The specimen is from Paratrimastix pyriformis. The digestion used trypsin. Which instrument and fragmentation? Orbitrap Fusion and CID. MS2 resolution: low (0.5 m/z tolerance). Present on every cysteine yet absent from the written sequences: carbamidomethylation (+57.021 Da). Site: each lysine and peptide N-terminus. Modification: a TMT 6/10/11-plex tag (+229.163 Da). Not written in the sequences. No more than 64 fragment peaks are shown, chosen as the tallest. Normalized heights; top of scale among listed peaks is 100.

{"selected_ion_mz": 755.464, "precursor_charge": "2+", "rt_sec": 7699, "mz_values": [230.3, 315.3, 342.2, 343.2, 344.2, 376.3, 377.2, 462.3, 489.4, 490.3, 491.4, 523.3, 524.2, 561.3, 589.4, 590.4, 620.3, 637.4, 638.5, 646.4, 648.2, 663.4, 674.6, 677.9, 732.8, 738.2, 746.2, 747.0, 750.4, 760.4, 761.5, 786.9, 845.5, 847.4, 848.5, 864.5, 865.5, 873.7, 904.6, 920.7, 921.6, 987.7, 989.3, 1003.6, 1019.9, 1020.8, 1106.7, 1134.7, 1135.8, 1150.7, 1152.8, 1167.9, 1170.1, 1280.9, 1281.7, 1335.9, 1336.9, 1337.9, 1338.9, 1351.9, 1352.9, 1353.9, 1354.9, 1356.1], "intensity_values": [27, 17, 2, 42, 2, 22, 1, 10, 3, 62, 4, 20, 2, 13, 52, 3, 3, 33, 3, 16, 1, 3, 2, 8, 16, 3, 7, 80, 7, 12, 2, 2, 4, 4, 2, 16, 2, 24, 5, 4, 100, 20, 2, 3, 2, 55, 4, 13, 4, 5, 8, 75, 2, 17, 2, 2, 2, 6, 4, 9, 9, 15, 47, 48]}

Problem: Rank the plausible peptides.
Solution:
1) LFVGNLNFK (99%)

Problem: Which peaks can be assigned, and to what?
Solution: a1 at 315.3, b1 at 343.2, y1 at 376.3, y1 M+1 at 377.2, a2 at 462.3, b2 at 490.3, b2 M+1 at 491.4, y2 at 523.3, y2 M+1 at 524.2, a3 at 561.3, b3 at 589.4, b3 M+1 at 590.4, y3-NH3 at 620.3, y3 at 637.4, y3 M+1 at 638.5, b4 at 646.4, y4 at 750.4, b5 at 760.4, b5 M+1 at 761.5, a6 at 845.5, y5-NH3 at 847.4, y5-NH3 M+1 at 848.5, y5 at 864.5, y5 M+1 at 865.5, b6 at 873.7, y6-NH3 at 904.6, y6 at 921.6, b7 at 987.7, y7-NH3 at 1003.6, y7 at 1020.8, a8 at 1106.7, b8 at 1134.7, b8 M+1 at 1135.8, y8-NH3 at 1150.7, y8 at 1167.9

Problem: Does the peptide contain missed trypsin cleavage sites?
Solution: It has none.

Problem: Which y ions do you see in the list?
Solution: y1, y2, y3, y4, y5, y6, y7 and y8.

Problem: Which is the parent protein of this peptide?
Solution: Glycine-rich RNA binding protein (PAPYR_9071, A0ABQ8U990), residues 288 to 296.